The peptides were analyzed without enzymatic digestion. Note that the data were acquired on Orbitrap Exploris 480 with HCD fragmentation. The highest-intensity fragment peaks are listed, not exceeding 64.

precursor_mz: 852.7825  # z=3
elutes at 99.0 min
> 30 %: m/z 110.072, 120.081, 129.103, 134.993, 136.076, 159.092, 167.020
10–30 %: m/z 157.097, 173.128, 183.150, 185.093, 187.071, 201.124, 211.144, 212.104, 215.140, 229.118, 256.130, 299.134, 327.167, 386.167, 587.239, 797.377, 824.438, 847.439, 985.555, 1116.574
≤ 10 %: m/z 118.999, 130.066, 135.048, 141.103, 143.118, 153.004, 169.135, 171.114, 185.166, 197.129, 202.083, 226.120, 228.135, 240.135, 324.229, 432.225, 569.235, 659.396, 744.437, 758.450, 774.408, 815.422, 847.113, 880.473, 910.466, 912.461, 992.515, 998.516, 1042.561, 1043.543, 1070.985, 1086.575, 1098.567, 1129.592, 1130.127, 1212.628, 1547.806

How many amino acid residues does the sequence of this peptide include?
Number of residues: 23.

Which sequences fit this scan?
SPNSSNPIIVSCGWDKLVKVWNL, very high, 99%

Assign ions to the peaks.
a2 = 157.097, imm W = 159.092, b2 = 185.093, y2-H2O = 228.135, y2-NH3 = 229.118, b3 = 299.134, internal PII = 324.229, b4 = 386.167, y3 = 432.225, b6-H2O = 569.235, b6 = 587.239, y5 = 659.396, y6 = 758.450, y13++ = 774.408, b8 = 797.377, y14-NH3++ = 815.422, p-NH3+++ = 847.113, y15++ = 880.473, b9 = 910.466, y17++ = 985.555, b10-NH3 = 992.515, y18++ = 1042.561, y20++ = 1129.592, y13 = 1547.806

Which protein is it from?
Small ribosomal subunit protein RACK1 (RACK1, P63244, Homo sapiens), residues 157 to 179.